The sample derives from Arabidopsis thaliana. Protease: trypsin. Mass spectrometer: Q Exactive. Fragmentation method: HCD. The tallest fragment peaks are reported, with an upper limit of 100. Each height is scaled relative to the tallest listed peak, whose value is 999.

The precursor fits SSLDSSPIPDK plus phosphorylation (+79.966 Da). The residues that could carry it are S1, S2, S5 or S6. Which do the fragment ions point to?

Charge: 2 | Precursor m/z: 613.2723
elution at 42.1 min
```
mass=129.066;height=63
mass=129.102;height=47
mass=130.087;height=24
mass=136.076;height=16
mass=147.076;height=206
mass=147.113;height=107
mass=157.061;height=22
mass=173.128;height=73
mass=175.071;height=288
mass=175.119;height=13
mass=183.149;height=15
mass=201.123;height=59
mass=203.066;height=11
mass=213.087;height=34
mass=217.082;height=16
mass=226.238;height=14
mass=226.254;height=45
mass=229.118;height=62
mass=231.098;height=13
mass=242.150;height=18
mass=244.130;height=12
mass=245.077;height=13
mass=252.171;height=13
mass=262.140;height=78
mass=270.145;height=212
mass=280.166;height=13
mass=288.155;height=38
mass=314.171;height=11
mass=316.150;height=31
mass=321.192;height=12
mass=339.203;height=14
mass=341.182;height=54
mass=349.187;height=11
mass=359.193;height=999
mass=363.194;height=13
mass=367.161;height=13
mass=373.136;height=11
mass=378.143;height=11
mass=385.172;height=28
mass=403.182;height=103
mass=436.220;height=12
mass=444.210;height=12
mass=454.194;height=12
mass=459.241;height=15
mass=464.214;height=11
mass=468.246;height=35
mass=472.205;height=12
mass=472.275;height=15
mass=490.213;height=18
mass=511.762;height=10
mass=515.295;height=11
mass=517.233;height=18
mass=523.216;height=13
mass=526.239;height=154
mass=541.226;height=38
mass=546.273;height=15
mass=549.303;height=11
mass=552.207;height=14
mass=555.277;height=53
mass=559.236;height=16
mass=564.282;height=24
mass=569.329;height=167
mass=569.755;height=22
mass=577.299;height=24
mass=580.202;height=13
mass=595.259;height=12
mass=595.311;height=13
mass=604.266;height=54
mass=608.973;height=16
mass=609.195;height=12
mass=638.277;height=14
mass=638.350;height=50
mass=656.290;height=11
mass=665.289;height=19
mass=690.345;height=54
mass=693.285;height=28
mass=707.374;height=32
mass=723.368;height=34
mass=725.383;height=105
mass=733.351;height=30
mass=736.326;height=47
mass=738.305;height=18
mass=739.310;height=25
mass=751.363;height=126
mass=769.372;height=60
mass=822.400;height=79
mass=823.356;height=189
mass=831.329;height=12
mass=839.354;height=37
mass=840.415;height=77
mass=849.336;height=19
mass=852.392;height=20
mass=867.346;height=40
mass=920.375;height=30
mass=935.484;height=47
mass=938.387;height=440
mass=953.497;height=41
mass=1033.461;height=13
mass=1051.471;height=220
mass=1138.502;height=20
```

On the basis of b_5 at 490.213 and y_6 at 736.326, the site that fits is S6, not S5. ion(s): b_2 at 175.071, y_8 at 938.387 and y_9 at 1051.471 | fits: S6 | does not fit: S2. With the modification on S6 there is a fit to b_2 at 175.071, y_8 at 938.387 and y_9 at 1051.471; with it on S1 there is not. S6 carries the modification: SSLDSS[Phospho]PIPDK.

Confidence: near certain
What each peak is:
m/z 129.10: y_1-18
m/z 130.09: y_1-17
m/z 147.08: a_2
m/z 147.11: y_1
m/z 157.06: b_2-18
m/z 173.13: int(SL-28)
m/z 175.07: b_2
m/z 201.12: int(SL)
m/z 203.07: int(DS)
m/z 213.09: int(PD)
m/z 229.12: int(LD)
m/z 244.13: y_2-18
m/z 262.14: y_2
m/z 270.15: b_3-18
m/z 288.16: b_3
m/z 316.15: int(SLD)
m/z 341.18: y_3-18
m/z 359.19: y_3
m/z 363.19: y_7-98(2+)
m/z 378.14: int(S[Phospho]PI)
m/z 385.17: b_4-18
m/z 403.18: b_4
m/z 472.21: b_5-18
m/z 472.28: y_4
m/z 490.21: b_5
m/z 517.23: y_9-18(2+)
m/z 526.24: y_9(2+)
m/z 559.24: b_6-98
m/z 564.28: p-98(2+)
m/z 569.33: y_5
m/z 569.76: y_10(2+)
m/z 604.27: p-18(2+)
m/z 638.35: y_6-98
m/z 656.29: b_7-98
m/z 725.38: y_7-98
m/z 736.33: y_6
m/z 769.37: b_8-98
m/z 823.36: y_7
m/z 839.35: a_8
m/z 840.42: y_8-98
m/z 849.34: b_8-18
m/z 867.35: b_8
m/z 920.38: y_8-18
m/z 938.39: y_8
m/z 953.50: y_9-98
m/z 1033.46: y_9-18
m/z 1051.47: y_9
m/z 1138.50: y_10